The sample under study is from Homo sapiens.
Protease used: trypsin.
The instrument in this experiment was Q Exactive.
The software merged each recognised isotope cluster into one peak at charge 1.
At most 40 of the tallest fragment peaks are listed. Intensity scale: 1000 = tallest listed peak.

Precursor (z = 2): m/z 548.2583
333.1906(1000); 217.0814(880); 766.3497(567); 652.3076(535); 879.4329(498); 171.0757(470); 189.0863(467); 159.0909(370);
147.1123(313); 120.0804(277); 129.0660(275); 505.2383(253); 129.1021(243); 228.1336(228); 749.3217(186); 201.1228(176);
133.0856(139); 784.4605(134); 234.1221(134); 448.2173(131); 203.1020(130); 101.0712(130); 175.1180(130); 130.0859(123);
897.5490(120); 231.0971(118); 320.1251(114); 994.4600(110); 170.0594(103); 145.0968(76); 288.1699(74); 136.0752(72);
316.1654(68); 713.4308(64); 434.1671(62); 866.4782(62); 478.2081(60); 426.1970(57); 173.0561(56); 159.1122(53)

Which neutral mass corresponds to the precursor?
The calculation (m/z − 1.00728) × 2 returns 1094.502 Da.

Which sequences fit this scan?
TDLNFGDWK (prob. 99%)

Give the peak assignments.
333.19: y2
217.08: b2
766.35: y6
652.31: y5
879.43: y7
189.09: a2
159.09: imm(W)
147.11: y1
120.08: imm(F)
505.24: y4
129.10: y1-H2O
228.13: internal-LN
749.32: y6-NH3
448.22: y3
130.09: y1-NH3
320.13: internal-FGD
994.46: y8
316.17: y2-NH3
434.17: internal-NFGD
426.20: b4-H2O
173.06: internal-GD

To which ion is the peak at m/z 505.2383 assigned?
Ion y4 is the peak at m/z 505.2383: the last 4 residues (GDWK), charge 1+.